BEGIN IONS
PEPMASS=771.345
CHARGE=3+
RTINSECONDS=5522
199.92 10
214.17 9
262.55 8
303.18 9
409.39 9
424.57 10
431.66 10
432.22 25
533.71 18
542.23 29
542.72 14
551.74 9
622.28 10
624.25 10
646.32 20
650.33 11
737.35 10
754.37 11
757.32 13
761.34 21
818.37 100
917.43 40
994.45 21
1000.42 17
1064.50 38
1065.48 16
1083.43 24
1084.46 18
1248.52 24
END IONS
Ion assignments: 303.18 y3 | 432.22 y4 | 542.23 b10-H2O++ | 542.72 b10-NH3++ | 646.32 y6 | 757.32 b7 | 761.34 y7 | 818.37 y8 | 917.43 y9 | 1000.42 b9 | 1064.50 y10 | 1248.52 b11
ID: NGYHGDLNETFFVGDVDEGAR [fairly confident]
Modified residues: none | Chemical formula: C100H142N28O36 | Calculated mass: 2311.0142 Da | Explained intensity: 62% | Bonds covered: 9 of 20

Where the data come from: Derived from Mus musculus. Proteolysis was carried out with trypsin. The peptide ions were fragmented by HCD; the mass spectrometer was Orbitrap Exploris 480.